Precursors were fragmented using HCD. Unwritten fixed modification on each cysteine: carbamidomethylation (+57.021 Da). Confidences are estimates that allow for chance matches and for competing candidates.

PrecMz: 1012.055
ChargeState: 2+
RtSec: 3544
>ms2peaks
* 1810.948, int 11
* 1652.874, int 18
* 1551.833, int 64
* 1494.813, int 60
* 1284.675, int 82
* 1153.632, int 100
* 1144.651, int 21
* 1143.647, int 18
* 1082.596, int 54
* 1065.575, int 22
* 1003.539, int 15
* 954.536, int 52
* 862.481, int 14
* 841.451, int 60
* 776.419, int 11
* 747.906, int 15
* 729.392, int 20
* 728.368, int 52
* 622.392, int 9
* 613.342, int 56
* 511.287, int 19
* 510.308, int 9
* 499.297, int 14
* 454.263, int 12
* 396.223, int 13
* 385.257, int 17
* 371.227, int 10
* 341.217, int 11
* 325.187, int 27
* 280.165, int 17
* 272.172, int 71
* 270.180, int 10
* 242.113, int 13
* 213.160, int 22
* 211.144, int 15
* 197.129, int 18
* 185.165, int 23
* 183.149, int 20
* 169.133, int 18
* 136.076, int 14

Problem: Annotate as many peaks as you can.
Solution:
  183.149 internal PI-CO
  185.165 a2
  211.144 internal PI
  213.160 b2
  270.180 b3
  272.172 y2
  325.187 internal NLP
  371.227 b4
  385.257 y3
  454.263 b5-H2O
  499.297 y4
  511.287 b6-H2O
  613.342 y5
  728.368 y6
  747.906 y13²⁺
  776.419 y14²⁺
  841.451 y7
  954.536 y8
  1003.539 p-NH3²⁺
  1065.575 y9-NH3
  1082.596 y9
  1153.632 y10
  1284.675 y11
  1494.813 y13
  1551.833 y14
  1652.874 y15
  1810.948 y17

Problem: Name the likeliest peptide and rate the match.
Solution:
1. LVGTTGPIMAQLLDNNLPR, almost certain, 99%

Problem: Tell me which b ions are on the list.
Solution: b2, b3 and b4.